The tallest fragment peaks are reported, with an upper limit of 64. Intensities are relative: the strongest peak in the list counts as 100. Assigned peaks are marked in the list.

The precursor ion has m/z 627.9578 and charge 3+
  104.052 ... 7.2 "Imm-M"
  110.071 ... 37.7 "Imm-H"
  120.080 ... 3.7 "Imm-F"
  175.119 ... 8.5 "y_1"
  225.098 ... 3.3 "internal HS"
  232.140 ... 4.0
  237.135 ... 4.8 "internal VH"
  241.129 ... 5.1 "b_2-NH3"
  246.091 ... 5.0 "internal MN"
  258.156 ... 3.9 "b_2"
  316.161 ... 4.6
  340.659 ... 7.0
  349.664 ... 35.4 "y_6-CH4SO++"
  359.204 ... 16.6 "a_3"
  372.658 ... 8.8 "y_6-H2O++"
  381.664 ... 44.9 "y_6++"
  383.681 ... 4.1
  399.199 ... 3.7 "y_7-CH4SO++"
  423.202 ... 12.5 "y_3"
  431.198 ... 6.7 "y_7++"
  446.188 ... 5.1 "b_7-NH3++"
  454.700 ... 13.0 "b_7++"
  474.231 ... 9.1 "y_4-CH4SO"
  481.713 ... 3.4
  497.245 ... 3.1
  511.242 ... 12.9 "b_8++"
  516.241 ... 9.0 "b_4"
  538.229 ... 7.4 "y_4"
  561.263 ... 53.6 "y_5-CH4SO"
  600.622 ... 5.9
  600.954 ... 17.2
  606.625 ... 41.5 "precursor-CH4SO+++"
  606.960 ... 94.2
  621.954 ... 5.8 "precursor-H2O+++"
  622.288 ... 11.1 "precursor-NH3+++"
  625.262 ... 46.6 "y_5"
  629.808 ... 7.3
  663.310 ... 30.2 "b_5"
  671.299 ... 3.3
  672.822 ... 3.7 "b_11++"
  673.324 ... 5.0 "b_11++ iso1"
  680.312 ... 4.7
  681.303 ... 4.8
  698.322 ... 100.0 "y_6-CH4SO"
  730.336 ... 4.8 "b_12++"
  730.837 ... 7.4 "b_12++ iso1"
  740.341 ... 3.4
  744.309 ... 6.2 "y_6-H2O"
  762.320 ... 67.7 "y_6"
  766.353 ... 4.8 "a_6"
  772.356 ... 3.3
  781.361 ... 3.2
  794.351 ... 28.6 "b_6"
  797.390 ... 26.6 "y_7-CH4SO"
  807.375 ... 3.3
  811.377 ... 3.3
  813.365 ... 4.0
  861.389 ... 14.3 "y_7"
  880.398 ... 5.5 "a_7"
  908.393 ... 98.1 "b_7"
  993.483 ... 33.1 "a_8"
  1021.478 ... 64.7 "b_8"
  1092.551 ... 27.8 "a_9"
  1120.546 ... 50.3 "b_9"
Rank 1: TREEFMNLVHSDTM[Oxidation]R - confident, 99%
Mods: oxidation on M14
Theoretical neutral mass: 1880.8509 Da
Intensity explained: 84%
Bond coverage: 11 of 14
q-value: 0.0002
Protein: GTP cyclohydrolase 1 (folE, A0A0T7ANB3)
Measured neutral mass: 1880.852 Da
Order not shown by the fragments: T1-R2, T13-M14

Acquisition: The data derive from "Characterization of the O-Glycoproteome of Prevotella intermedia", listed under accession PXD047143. The origin of the sample is Prevotella intermedia ATCC 25611 = DSM 20706. enzyme=trypsin. The mass spectrometer used was Orbitrap Fusion Lumos, with HCD as the fragmentation method.